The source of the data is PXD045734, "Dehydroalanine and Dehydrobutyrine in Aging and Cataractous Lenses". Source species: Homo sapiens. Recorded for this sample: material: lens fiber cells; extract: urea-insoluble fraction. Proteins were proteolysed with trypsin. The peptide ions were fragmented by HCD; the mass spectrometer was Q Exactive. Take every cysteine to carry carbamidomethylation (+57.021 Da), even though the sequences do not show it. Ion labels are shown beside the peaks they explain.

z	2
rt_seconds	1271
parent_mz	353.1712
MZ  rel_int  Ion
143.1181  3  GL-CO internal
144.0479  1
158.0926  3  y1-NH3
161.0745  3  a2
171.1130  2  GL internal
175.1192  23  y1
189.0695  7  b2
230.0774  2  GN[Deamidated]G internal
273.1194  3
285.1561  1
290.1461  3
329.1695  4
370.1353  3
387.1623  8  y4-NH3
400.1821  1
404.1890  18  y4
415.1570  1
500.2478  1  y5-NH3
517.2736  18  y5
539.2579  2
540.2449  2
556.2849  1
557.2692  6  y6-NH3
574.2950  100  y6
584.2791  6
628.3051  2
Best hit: MGLGN[Deamidated]GR
Match probability: 45%
Other possibilities: MGLGGN[Deamidated]R (25%)